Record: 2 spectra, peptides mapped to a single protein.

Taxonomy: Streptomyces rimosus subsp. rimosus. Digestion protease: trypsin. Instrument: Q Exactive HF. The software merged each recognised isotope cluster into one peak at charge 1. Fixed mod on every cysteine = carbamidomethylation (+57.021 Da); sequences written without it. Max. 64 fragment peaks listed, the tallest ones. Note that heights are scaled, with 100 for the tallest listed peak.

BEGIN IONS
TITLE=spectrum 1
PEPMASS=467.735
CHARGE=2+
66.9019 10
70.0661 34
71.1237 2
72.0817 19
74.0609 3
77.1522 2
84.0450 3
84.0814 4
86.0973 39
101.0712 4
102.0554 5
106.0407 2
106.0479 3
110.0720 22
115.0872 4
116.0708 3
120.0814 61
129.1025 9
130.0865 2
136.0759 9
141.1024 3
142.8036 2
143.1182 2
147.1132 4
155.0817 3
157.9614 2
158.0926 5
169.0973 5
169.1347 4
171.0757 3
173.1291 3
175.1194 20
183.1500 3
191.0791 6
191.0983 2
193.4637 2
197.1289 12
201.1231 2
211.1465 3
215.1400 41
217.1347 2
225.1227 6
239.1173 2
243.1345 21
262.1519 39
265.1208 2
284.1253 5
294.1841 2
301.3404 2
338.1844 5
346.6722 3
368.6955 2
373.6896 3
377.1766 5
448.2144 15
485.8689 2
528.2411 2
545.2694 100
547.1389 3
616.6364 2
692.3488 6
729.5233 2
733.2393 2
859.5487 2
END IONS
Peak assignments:
545.2694,y5
120.0814,F immonium
215.1400,a2
262.1519,y2
86.0973,L/I immonium
70.0661,P immonium
243.1345,b2
175.1194,y1
448.2144,y4
225.1227,b2-H2O
284.1253,internal PAD
158.0926,y1-NH3
169.0973,internal PA
102.0554,a1
377.1766,y3
84.0450,E-H2O immonium
346.6722,y6++
141.1024,internal PA-CO
528.2411,y5-NH3
Leading candidate: ELFPADSR
Probability correct: 99%
Alternatives: none

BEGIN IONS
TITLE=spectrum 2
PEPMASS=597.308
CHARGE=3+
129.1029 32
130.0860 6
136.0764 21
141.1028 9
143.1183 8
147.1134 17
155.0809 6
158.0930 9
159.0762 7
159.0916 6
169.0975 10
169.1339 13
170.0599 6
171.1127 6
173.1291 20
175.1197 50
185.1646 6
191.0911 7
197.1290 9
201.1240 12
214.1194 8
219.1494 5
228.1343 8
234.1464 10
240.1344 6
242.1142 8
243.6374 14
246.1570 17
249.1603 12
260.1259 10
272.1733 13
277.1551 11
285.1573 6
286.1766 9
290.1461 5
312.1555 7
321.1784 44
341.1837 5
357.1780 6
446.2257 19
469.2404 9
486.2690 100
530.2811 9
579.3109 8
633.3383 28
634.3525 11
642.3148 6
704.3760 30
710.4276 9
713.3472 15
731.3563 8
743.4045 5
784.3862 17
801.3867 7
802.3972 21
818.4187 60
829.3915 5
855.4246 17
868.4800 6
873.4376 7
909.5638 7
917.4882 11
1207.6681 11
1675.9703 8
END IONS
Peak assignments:
486.2690,y4
818.4187,y7
175.1197,y1
704.3760,y6
633.3383,y5
802.3972,b9
173.1291,internal TV-CO
784.3862,b9-H2O
855.4246,b10-H2O
713.3472,b8-H2O
243.6374,y4++
169.1339,internal PV-CO
201.1240,internal TV
917.4882,y8
260.1259,b3
197.1290,internal PV
469.2404,y4-NH3
530.2811,y10++
158.0930,y1-NH3
214.1194,internal VN
731.3563,b8
242.1142,b3-H2O
143.1183,internal AV-CO
801.3867,y7-NH3
159.0762,b2
312.1555,internal PVD
873.4376,b10
642.3148,b7-H2O
285.1573,internal AVN
171.1127,internal AV
341.1837,b4-H2O
290.1461,y2
Leading candidate: TGTVEATAAAVNAFPVDR
Probability correct: 99%
Alternatives: none

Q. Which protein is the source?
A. Peptidase M16 inactive domain protein (SRIMR7_10005, A0ABY3YWU7).

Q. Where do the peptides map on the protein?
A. ELFPADSR (171-178), TGTVEATAAAVNAFPVDR (417-434).

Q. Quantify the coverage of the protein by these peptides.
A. Residue count: 26 covered of 463 total (6%).